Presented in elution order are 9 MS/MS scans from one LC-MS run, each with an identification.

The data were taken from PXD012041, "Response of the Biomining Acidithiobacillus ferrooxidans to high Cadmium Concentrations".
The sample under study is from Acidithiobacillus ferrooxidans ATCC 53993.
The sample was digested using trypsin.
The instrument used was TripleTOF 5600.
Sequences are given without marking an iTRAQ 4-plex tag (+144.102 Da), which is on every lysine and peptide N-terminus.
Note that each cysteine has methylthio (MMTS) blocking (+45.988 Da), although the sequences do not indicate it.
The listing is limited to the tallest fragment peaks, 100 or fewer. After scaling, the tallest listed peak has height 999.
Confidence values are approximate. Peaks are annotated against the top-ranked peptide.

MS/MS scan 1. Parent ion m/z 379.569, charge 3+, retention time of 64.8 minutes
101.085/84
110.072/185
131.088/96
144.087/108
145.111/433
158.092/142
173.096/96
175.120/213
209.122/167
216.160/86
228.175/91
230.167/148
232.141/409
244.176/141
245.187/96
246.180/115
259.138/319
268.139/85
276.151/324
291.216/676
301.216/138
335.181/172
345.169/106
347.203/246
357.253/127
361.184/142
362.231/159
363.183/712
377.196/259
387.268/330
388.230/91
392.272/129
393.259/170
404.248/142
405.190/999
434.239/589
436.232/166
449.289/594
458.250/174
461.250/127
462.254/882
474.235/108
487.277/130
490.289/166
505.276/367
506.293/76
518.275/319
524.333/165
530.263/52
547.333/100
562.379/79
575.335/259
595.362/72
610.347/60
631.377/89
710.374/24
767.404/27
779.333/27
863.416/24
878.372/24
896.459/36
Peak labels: y1 +K = 291.216, y3 +AS = 449.289, y4 +I = 562.379, b1 +S = 232.141, b2 +M = 363.183, b3 +V = 462.254, b4 +I = 575.335, b2-18 = 345.169, a2 = 335.181, intact tag = 145.111
Putative peptide: SMVIIASK
Conf.: high
Elemental formula: C45[13C]6H93N11[15N]2O13S
Calculated monoisotopic mass: 1135.6879 Da
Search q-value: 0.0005
Protein: Phosphoketolase (DN052_07850, A0A2W1K3I8)

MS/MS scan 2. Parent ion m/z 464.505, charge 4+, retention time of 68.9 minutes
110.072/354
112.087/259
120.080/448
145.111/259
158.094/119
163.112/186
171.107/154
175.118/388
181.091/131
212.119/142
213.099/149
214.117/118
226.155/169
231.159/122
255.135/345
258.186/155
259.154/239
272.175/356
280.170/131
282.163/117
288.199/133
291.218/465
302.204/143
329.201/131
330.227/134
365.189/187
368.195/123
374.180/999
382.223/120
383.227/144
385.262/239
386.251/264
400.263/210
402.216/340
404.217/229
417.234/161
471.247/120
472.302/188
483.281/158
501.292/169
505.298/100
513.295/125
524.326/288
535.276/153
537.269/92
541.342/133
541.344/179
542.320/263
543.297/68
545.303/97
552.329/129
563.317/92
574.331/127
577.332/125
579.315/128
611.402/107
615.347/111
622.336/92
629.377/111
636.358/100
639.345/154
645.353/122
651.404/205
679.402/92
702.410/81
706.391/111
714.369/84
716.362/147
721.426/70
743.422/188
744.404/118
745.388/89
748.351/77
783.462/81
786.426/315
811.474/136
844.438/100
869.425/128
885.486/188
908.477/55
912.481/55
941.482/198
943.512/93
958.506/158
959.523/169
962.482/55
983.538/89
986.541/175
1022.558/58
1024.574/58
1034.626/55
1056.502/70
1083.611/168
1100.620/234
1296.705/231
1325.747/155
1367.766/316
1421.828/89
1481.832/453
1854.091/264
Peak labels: y1 +R = 175.118, y2 +P = 272.175, y3 +L = 385.262, y9 = 1100.620, y13 = 1481.832, b1 +N = 259.154, b2 +D = 374.180, y1-17 = 158.094, y4-17 = 524.326, y5-17 = 639.345, y6-17 = 786.426, y7-17 = 885.486, y8-17 = 986.541, y9-17 = 1083.611, y11-17 = 1296.705, y12-17 = 1367.766, a1 = 231.159, int. PAGR = 382.223, imm R-17 = 112.087, imm F = 120.080, intact tag = 145.111
Putative peptide: NDPAGRPTVFDRLPR
Conf.: fairly high
Elemental formula: C78[13C]3H131N26[15N]O23
Calculated monoisotopic mass: 1853.9982 Da
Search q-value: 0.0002
Protein: Pseudouridine synthase (DN052_00465, A0A2W1K524)

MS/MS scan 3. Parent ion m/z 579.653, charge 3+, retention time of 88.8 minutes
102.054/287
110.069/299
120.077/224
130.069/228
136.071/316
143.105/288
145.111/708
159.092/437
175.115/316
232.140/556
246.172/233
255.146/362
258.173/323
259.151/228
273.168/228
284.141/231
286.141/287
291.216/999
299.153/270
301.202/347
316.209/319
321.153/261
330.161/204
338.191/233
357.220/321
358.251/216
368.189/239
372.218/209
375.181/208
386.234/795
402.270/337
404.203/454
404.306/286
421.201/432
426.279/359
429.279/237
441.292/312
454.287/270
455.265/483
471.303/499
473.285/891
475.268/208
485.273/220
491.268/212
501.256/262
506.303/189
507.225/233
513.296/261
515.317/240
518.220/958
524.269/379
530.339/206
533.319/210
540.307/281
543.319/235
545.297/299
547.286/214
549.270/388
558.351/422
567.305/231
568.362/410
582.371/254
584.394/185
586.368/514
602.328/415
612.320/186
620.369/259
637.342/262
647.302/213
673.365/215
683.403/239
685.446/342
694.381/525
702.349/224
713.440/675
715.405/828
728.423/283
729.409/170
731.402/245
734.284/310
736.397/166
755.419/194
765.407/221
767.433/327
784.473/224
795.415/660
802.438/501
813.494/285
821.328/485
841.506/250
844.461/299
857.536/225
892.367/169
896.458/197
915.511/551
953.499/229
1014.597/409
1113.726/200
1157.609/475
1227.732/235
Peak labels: y3 +WYR = 524.269, y4 +L = 637.342, y5 +G = 694.381, y6 +T = 795.415, y7 +T = 896.458, y8 +G = 953.499, b4 = 584.394, b5 +E = 713.440, b5(2+) = 357.220, b6 +A = 784.473, b7 +G = 841.506, y2-17 = 321.153, y3-17 = 507.225, b3-17 = 454.287, b9-18(2+) = 513.296, a5 = 685.446, imm E = 102.054, imm W = 159.092, intact tag = 145.111
Putative peptide: RVAIEAGTTGLWYR
Conf.: high
Elemental formula: C76[13C]3H125N22[15N]O21
Calculated monoisotopic mass: 1735.9491 Da
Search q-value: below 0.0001
Protein: Transketolase (tkt-2, B7JBD0)

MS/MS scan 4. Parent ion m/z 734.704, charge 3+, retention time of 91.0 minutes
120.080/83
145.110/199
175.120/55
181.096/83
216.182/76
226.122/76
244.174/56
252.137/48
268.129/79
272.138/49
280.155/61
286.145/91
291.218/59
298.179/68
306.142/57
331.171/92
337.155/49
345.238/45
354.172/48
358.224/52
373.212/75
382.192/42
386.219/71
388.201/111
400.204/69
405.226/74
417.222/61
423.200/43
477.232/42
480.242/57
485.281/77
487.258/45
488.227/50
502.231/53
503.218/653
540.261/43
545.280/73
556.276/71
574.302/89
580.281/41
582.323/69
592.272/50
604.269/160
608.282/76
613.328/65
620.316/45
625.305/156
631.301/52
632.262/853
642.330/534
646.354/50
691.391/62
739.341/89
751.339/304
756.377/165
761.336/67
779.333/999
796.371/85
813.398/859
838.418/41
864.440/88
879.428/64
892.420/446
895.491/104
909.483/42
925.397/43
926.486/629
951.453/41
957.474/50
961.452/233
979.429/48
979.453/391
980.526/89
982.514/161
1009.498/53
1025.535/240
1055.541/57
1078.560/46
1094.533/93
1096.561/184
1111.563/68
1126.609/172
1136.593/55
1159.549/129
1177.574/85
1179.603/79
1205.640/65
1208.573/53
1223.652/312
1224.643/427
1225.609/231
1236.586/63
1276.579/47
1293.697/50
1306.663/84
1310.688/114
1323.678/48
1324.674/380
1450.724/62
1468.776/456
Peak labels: y1 +R = 175.120, y3 +QN = 417.222, y4 +Q = 545.280, y5 +P = 642.330, y6 +N = 756.377, y7 +G = 813.398, y8 +I = 926.486, y9 +V = 1025.535, y10 +T = 1126.609, y11 +P = 1223.652, y12 +S = 1310.688, b2 +GE = 331.171, b3 +G = 388.201, b4 +D = 503.218, b5 +E = 632.262, b6 +F = 779.333, b7 +I = 892.420, b8 +S = 979.453, y2-17 = 272.138, y5-17 = 625.305, y6-17 = 739.341, y7-17 = 796.371, y11-18 = 1205.640, b6-18 = 761.336, b8-18 = 961.452, b10-18 = 1159.549, a5 = 604.269, a6 = 751.339, a8 = 951.453, int. ISP = 298.179, int. PTVIGN = 582.323, imm F = 120.080, intact tag = 145.110
Putative peptide: GEGDEFISPTVIGNPQQNR
Conf.: high
Elemental formula: C91[13C]3H148N27[15N]O33
Calculated monoisotopic mass: 2201.0835 Da
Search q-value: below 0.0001
Protein: 2,3-bisphosphoglycerate-independent phosphoglycerate mutase (gpmI-1, B7JBS1)

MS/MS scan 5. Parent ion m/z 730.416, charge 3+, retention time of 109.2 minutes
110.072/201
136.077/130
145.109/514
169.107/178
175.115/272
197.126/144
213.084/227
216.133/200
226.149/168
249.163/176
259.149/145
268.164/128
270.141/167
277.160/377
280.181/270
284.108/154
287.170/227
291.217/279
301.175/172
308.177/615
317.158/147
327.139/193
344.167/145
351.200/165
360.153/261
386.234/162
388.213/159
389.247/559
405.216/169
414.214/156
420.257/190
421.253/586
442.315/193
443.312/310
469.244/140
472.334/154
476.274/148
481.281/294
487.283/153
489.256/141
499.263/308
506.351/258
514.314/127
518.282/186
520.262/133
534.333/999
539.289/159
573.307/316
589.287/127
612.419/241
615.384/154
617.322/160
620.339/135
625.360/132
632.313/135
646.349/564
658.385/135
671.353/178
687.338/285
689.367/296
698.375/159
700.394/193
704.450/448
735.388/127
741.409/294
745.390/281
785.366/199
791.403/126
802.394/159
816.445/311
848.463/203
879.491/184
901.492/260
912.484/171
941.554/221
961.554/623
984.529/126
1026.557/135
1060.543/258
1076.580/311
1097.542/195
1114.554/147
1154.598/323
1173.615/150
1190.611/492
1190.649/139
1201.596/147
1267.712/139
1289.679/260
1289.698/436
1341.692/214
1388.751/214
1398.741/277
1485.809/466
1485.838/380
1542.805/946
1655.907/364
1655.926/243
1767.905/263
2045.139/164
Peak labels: y3 +ITR = 389.247, y6 +GQD = 689.367, y7 +K = 961.554, y7(2+) = 481.281, y8 +D = 1076.580, y9 +N = 1190.611, y10 +V = 1289.698, y11 +V = 1388.751, y12 +P = 1485.809, y14 +LG = 1655.926, y16(2+) +LL = 941.554, b1 +Y = 308.177, b2 +L = 421.253, b3 +L = 534.333, b5 +LG = 704.450, y6-18 = 671.353, y9-17 = 1173.615, a1 = 280.181, a3 = 506.351, int. LGP = 268.164, imm Y = 136.077, intact tag = 145.109
Putative peptide: YLLLGPVVNDKGQDITR
Conf.: high
Elemental formula: C93[13C]6H165N25[15N]2O28
Calculated monoisotopic mass: 2188.2459 Da
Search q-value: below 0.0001
Protein: Thiol:disulfide interchange protein (DN052_11005, A0A2W1KGR0)

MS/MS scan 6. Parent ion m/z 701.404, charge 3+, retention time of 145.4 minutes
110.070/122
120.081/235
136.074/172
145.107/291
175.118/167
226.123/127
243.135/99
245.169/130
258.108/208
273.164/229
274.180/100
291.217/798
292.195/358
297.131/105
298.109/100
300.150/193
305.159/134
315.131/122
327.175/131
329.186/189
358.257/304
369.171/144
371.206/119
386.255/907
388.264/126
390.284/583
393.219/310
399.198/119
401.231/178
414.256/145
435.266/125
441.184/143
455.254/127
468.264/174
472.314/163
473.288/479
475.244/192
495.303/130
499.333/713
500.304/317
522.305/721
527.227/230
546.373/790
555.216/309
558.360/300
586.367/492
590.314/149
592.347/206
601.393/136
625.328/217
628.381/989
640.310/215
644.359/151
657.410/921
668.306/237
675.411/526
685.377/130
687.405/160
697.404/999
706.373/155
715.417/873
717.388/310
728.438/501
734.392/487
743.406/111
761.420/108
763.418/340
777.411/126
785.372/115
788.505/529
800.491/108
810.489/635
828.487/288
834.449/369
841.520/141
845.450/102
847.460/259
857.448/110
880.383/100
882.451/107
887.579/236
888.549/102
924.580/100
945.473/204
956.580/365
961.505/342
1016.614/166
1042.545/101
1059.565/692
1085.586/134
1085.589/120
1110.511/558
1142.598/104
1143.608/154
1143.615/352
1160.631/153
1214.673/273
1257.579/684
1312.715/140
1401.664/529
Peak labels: y1 +R = 175.118, y3 +AF = 393.219, y7 = 763.418, y8 +A = 834.449, y10 +PQ = 1059.565, b4 = 473.288, b5 +L = 586.367, b6 +A = 657.410, b7 +A = 728.438, b8 +L = 841.520, y2-17 = 305.159, y9-17 = 945.473, y10-17 = 1042.545, y11-18 = 1142.598, b9-18 = 924.580, a3 = 388.264, imm F = 120.081
Putative peptide: LSAGLAALTTPQAGVVDAFR
Conf.: high
Elemental formula: C91[13C]3H156N25[15N]O28
Calculated monoisotopic mass: 2101.1653 Da
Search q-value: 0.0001
Protein: VWA domain-containing protein (DN052_09030, A0A2W1K288)

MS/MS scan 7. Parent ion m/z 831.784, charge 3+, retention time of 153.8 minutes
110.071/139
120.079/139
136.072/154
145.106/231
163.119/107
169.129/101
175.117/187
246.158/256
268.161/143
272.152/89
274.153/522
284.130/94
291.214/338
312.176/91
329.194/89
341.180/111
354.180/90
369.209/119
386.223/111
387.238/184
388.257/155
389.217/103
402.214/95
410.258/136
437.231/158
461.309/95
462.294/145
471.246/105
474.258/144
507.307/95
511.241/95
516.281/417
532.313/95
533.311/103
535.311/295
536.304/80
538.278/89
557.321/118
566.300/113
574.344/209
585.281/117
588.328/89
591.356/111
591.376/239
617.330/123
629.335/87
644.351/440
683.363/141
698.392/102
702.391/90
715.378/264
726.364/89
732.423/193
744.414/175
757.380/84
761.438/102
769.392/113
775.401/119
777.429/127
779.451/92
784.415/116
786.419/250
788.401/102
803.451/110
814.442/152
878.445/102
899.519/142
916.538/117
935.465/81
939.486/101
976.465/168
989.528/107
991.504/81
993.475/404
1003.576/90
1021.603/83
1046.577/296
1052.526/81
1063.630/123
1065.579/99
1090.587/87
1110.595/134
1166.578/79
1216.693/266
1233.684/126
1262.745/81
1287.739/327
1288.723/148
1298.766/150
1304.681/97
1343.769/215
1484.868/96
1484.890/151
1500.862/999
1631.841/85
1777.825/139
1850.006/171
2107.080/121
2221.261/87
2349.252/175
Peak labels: y1 +R = 175.117, y4 +RFI = 591.376, y6 +PD = 803.451, y7 +L = 916.538, y8(2+) +F = 532.313, y13 = 1500.862, y16 +AYD = 1850.006, y17(2+) +Q = 989.528, y18 +E = 2107.080, y19(2+) +I = 1110.595, b1 +E = 274.153, b2 +I = 387.238, b3 +E = 516.281, b5 +QA = 715.378, b6 +Y = 878.445, b7 +D = 993.475, y4-17 = 574.344, y6-17 = 786.419, y7-17 = 899.519, y8-17 = 1046.577, y10-17 = 1216.693, y11-17 = 1287.739, a1 = 246.158, int. AGIF = 389.217, imm F = 120.079
Putative peptide: EIEQAYDPVAGIFLPDRFIR
Conf.: high
Elemental formula: C113[13C]3H177N28[15N]O32
Calculated monoisotopic mass: 2492.3185 Da
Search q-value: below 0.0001
Protein: Methionine--tRNA ligase (metG, B5ENA8)

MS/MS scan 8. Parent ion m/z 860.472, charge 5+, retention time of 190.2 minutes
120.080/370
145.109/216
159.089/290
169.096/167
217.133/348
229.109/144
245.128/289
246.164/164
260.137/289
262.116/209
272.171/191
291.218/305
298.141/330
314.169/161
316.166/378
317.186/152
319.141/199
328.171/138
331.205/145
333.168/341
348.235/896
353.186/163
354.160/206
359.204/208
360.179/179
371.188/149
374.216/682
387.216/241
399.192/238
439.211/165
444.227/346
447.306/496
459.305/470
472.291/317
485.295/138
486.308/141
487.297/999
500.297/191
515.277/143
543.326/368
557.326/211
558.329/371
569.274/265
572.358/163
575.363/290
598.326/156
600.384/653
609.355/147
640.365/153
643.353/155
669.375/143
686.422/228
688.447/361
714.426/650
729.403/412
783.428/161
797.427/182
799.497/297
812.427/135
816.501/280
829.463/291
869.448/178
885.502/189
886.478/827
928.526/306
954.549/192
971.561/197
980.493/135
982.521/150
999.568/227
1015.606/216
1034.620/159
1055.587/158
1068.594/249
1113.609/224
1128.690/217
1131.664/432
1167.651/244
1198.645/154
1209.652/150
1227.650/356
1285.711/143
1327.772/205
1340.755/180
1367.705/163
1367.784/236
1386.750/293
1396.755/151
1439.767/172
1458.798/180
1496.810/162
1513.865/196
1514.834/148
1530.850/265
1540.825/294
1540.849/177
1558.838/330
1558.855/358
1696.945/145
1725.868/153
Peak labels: y6 = 569.274, y8 +KI = 954.549, y9 +N = 1068.594, y10 +V = 1167.651, y12 +SI = 1367.784, y13 +E = 1496.810, y15 +TV = 1696.945, b1 +D = 260.137, b2 +V = 359.204, b3 +L = 472.291, b4 +A = 543.326, b5 +W = 729.403, b10 = 1285.711, b10(2+) = 643.353, b11 +T = 1386.750, b13 +AT = 1558.838, y18-17(2+) = 982.521, y19-18(2+) = 1055.587, b12-18 = 1439.767, b13-18 = 1540.825, a2 = 331.205, a13 = 1530.850, int. PAE = 298.141, int. AEL = 314.169, int. FNG = 319.141, imm F = 120.080, imm W = 159.089, intact tag = 145.109
Putative peptide: DVLAWLRGETTATPAELMAFNGITVESIVNKIHGLDAG
Conf.: fairly high
Elemental formula: C186[13C]6H309N49[15N]2O58S
Calculated monoisotopic mass: 4297.2660 Da
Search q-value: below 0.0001
Protein: Phosphoketolase (DN052_07850, A0A2W1K3I8)
Likely interfering peptide: TAGLLNNGLGGNIGGGAQAQLMDAWINFAPVPFAQLQVGK/5 at m/z 860.27, with y2 = 348.235, b3 = 374.216, y3 = 447.306, b4 = 487.297, y4 = 575.363, b5 = 600.384, y5 = 688.447, b6 = 714.426, y6 = 816.501, y9 = 1131.664

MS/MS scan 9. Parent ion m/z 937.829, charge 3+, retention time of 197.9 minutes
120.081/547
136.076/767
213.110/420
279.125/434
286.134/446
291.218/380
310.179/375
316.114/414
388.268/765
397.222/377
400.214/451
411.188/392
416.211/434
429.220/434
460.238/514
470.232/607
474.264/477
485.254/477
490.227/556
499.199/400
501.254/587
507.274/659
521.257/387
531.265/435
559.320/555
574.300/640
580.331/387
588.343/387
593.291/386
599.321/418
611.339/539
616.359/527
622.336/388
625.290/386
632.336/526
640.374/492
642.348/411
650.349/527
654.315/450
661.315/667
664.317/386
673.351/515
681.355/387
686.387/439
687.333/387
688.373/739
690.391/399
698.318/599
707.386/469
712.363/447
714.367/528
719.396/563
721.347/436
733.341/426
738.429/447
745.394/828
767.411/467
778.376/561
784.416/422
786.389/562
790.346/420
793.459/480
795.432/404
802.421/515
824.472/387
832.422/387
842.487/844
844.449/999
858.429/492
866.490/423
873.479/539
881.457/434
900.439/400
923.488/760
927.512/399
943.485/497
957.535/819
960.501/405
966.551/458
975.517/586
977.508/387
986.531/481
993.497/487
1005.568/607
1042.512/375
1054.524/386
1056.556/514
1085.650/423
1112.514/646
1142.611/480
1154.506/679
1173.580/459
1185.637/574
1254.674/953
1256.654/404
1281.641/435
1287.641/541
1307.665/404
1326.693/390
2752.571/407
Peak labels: y7 = 767.411, y8 +V = 866.490, y9 +G = 923.488, y10 +M = 1054.524, y12 +IS = 1254.674, b4 = 559.320, b5 +E = 688.373, b6 +G = 745.394, b7 +V = 844.449, b8 +I = 957.535, b10 +VE = 1185.637, y5-17 = 490.227, y14-17(2+) = 712.363, y19-18(2+) = 975.517, y25-18(2+) = 1281.641, int. EEG = 316.114, imm F = 120.081
Putative peptide: SEVVEGVIVEEGSVISMGVFIGSSTR
Conf.: fairly high
Elemental formula: C119[13C]3H203N30[15N]O42S
Calculated monoisotopic mass: 2810.4494 Da
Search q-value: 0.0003
Protein: 2,3,4,5-tetrahydropyridine-2,6-dicarboxylate N-succinyltransferase (dapD, A0A2W1K3Z8)